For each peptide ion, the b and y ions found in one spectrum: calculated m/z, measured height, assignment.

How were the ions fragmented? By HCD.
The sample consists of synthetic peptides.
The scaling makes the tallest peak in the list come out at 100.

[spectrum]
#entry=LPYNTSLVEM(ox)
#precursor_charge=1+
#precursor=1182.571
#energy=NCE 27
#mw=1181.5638
166.053 / 7 "y1", 211.144 / 9 "b2", 295.096 / 21 "y2"
374.207 / 9 "b3", 394.164 / 15 "y3", 488.250 / 34 "b4"
507.248 / 10 "y4", 589.298 / 47 "b5", 594.280 / 8 "y5"
676.330 / 78 "b6", 695.328 / 9 "y6", 789.414 / 78 "b7"
809.371 / 11 "y7", 888.483 / 100 "b8", 972.434 / 6 "y8"
1017.525 / 62 "b9", 1069.487 / 19 "y9"

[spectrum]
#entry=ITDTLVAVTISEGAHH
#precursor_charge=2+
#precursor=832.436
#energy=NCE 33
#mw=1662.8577
156.077 / 100 "y1", 215.139 / 25 "b2", 293.136 / 18 "y2"
330.166 / 15 "b3", 421.194 / 13 "y4", 431.214 / 45 "b4"
544.298 / 20 "b5", 637.269 / 31 "y6", 750.353 / 12 "y7"
851.401 / 48 "y8", 950.469 / 34 "y9", 1021.506 / 89 "y10"
1120.575 / 55 "y11", 1449.733 / 10 "y14"

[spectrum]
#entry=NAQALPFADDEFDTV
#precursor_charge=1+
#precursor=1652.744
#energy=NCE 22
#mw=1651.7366
385.183 / 3 "b4", 498.267 / 10 "b5", 742.388 / 4 "b7"
813.425 / 6 "b8", 928.452 / 4 "b9", 1043.479 / 2 "b10"
1155.484 / 100 "y10", 1172.522 / 7 "b11", 1268.568 / 15 "y11"
1319.590 / 8 "b12", 1339.605 / 9 "y12", 1434.617 / 6 "b13"
1467.664 / 3 "y13", 1535.665 / 6 "b14"

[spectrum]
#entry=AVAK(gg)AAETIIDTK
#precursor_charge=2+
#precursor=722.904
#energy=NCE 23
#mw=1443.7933
147.113 / 8 "y1", 171.113 / 8 "b2", 242.150 / 5 "b3"
248.160 / 27 "y2", 363.187 / 26 "y3", 476.271 / 12 "y4"
484.288 / 39 "b4", 555.325 / 18 "b5", 589.356 / 5 "y5"
602.333 / 37 "y10²⁺", 626.362 / 10 "b6", 637.851 / 100 "y11²⁺"
687.385 / 5 "y12²⁺", 690.403 / 14 "y6", 755.405 / 11 "b7"
819.446 / 14 "y7", 890.483 / 34 "y8", 961.520 / 72 "y9"
969.536 / 8 "b9", 1082.620 / 16 "b10", 1197.647 / 22 "b11"
1203.658 / 9 "y10", 1274.695 / 12 "y11"

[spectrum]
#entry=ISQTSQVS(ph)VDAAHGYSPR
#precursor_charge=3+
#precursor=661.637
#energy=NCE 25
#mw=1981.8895
175.119 / 3 "y1", 201.123 / 20 "b2", 272.172 / 4 "y2"
329.182 / 9 "b3", 358.677 / 7 "y6²⁺", 429.714 / 9 "y8²⁺"
430.230 / 19 "b4", 487.228 / 8 "y9²⁺", 517.262 / 7 "b5"
522.267 / 4 "y4", 579.289 / 14 "y5", 620.261 / 39 "y11²⁺"
669.796 / 22 "y12²⁺", 716.347 / 7 "y6", 733.825 / 5 "y13²⁺"
744.389 / 5 "b7", 777.341 / 77 "y14²⁺", 787.385 / 5 "y7"
827.865 / 100 "y15²⁺", 891.894 / 13 "y16²⁺", 935.410 / 53 "y17²⁺"
973.449 / 5 "y9"

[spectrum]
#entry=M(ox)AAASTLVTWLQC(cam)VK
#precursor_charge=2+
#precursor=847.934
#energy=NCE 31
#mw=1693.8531
147.113 / 8 "y1", 219.080 / 100 "b2", 246.181 / 3 "y2"
290.117 / 83 "b3", 361.154 / 28 "b4", 406.212 / 29 "y3"
448.186 / 8 "b5", 534.270 / 27 "y4", 647.354 / 29 "y5"
662.318 / 6 "b7", 761.386 / 3 "b8", 833.434 / 33 "y6"
934.482 / 67 "y7", 1033.550 / 56 "y8", 1146.634 / 31 "y9"
1247.682 / 27 "y10", 1334.714 / 46 "y11", 1405.751 / 38 "y12"
1476.788 / 17 "y13", 1547.825 / 4 "y14"